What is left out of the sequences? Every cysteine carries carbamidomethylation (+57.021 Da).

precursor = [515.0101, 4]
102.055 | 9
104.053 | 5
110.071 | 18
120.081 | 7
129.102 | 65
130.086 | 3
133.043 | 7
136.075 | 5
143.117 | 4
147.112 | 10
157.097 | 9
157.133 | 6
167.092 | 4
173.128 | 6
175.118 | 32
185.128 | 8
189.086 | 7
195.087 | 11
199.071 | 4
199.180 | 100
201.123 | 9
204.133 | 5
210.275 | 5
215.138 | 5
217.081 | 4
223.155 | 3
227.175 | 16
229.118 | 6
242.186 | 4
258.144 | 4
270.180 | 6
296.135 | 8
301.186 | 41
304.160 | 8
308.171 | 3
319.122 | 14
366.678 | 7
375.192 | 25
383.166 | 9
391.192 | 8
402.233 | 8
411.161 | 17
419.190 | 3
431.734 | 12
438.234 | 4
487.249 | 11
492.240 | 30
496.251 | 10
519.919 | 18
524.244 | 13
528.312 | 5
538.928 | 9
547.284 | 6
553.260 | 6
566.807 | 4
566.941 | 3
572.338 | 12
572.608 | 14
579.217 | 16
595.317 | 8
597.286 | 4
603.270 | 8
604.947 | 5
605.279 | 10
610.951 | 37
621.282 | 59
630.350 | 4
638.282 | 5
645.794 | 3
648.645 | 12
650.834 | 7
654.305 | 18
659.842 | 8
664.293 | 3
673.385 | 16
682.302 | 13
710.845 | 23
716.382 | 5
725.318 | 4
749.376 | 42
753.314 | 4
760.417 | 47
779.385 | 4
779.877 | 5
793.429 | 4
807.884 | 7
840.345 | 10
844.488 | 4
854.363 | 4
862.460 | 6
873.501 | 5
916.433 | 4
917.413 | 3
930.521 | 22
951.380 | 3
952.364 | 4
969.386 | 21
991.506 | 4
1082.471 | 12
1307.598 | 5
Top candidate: LIDTGHINSDEIKETTDR (secure)
Calculated mass: 2056.0073 Da
Precursor mass error: +2.0 ppm
Backbone bonds with an ion: 15 of 17
Precursor neutral mass: 2056.011 Da
Assigned peaks: 175.118: y1, 391.192: y3, 492.240: y4, 621.282: y5, 749.376: y6, 375.192: y6²⁺, 862.460: y7, 431.734: y7²⁺, 991.506: y8, 496.251: y8²⁺, 597.286: y10²⁺, 1307.598: y11, 654.305: y11²⁺, 710.845: y12²⁺, 519.919: y13³⁺, 807.884: y14²⁺, 538.928: y14³⁺, 572.608: y15³⁺, 610.951: y16³⁺, 648.645: y17³⁺, 227.175: b2, 603.270: y5-H2O, 366.678: y6-NH3²⁺, 487.249: y8-H2O²⁺, 645.794: y11-NH3²⁺, 199.180: a2, 167.092: internal GH-CO, 189.086: internal DT-CO, 195.087: internal GH, 199.071: internal DT-H2O, 201.123: internal ID-CO, 217.081: internal DT, 229.118: internal ID, 242.186: internal IK, 258.144: internal KE, 296.135: internal TGH, 308.171: internal GHI, 411.161: internal DTGH, 102.055: E immonium, 110.071: H immonium

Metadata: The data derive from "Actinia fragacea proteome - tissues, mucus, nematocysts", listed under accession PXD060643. Species sampled: Actinia fragacea. Sample details: material: nematocysts; extract: SDT buffer protein extract, trypsin digest. The proteins underwent trypsin digestion. The mass spectrometer used for acquisition was Q Exactive HF.